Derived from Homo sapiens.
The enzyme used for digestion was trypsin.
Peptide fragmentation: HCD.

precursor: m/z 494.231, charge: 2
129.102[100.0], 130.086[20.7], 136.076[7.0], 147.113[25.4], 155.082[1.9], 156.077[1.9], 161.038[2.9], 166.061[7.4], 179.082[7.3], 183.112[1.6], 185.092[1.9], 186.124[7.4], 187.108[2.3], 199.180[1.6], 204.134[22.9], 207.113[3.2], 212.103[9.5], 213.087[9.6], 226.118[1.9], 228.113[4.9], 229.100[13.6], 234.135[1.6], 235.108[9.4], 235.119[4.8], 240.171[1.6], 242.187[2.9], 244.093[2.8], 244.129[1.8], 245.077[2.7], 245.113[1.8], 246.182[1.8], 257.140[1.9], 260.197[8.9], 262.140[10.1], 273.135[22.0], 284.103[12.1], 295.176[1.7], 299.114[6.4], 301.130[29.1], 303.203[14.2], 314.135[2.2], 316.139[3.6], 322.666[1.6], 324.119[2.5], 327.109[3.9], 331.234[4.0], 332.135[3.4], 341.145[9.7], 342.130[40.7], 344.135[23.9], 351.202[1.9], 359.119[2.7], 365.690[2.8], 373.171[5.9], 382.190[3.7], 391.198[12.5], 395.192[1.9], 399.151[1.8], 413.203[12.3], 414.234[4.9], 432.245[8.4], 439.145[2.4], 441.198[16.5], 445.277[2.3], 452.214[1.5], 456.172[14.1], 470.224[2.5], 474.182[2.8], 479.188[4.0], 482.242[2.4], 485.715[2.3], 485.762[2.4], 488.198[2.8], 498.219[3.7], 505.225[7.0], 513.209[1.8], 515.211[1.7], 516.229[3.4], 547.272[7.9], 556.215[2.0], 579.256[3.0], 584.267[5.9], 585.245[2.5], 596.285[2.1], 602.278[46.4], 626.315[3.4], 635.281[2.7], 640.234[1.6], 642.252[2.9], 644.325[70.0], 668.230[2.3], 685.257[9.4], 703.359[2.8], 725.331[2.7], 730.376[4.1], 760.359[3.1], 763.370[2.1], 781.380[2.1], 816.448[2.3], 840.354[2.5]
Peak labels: 147.113 [y1 +K], 204.134 [y2 +G], 303.203 [y3 +V], 432.245 [y4 +E], 547.272 [y5 +D], 644.325 [y6 +P], 322.666 [y6++], 781.380 [y7 +H], 391.198 [y7++], 344.135 [b2 +(+43.01)-YH], 556.215 [b4 +PD], 685.257 [b5 +E], 129.102 [y1-H2O], 130.086 [y1-NH3], 186.124 [y2-H2O], 187.108 [y2-NH3], 414.234 [y4-H2O], 626.315 [y6-H2O], 763.370 [y7-H2O], 382.190 [y7-H2O++], 179.082 [a1], 316.139 [a2], 485.715 [prec-NH3++], 324.119 [internal PDE-H2O], 342.130 [internal PDE], 441.198 [internal PDEV], 479.188 [internal HPDE], 498.219 [internal PDEVG], 136.076 [immonium Y]
Putative IDs:
* (+43.01)-YHPDEVGK - 99%
Formula: C43H62N12O15 | Calculated monoisotopic mass: 986.4458 Da | Explained intensity: 54% | Source protein: Serrate RNA effector molecule homolog (SRRT, Q9BXP5) | Protein positions: 201-208 | Species: Homo sapiens | Neutral mass: 986.447 Da | Residues the ladder does not order: none